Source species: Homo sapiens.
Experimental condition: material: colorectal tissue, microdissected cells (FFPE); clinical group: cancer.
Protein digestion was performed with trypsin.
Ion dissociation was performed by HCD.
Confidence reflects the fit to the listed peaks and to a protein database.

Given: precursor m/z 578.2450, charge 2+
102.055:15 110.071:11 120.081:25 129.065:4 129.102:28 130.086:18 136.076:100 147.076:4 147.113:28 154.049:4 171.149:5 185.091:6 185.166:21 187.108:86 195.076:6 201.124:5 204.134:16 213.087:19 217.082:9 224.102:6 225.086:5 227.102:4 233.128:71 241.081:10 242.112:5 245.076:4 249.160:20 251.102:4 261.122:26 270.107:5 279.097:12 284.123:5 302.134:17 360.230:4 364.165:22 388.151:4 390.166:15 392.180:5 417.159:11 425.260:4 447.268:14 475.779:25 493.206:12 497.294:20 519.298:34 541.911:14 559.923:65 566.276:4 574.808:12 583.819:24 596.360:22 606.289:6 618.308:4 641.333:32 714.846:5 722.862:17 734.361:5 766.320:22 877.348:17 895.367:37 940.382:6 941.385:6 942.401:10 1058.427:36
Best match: PYEC[+57.0215]IEC[+57.0215]GK
Confidence: leaning
Runners-up: PYEC[+57.0215]LEC[+57.0215]GK (doubtful)
Annotated peaks for the first candidate:
102.055 15 E immonium
110.071 11 ?
120.081 25 ?
129.065 4 ?
129.102 28 y1-18
130.086 18 y1-17
136.076 100 Y immonium
147.076 4 ?
147.113 28 y1
154.049 4 ?
171.149 5 ?
185.091 6 ?
185.166 21 ?
187.108 86 y2-17
195.076 6 ?
201.124 5 ?
204.134 16 y2
213.087 19 ?
217.082 9 ?
224.102 6 ?
225.086 5 ?
227.102 4 ?
233.128 71 a2
241.081 10 ?
242.112 5 ?
245.076 4 ?
249.160 20 ?
251.102 4 ?
261.122 26 b2
270.107 5 ?
279.097 12 ?
284.123 5 ?
302.134 17 ?
360.230 4 ?
364.165 22 y3
388.151 4 ?
390.166 15 b3
392.180 5 ?
417.159 11 ?
425.260 4 ?
447.268 14 ?
475.779 25 ?
493.206 12 y4
497.294 20 ?
519.298 34 ?
541.911 14 ?
559.923 65 ?
566.276 4 ?
574.808 12 ?
583.819 24 ?
596.360 22 ?
606.289 6 y5
618.308 4 ?
641.333 32 ?
714.846 5 ?
722.862 17 ?
734.361 5 ?
766.320 22 y6
877.348 17 y7-18
895.367 37 y7
940.382 6 ?
941.385 6 ?
942.401 10 ?
1058.427 36 y8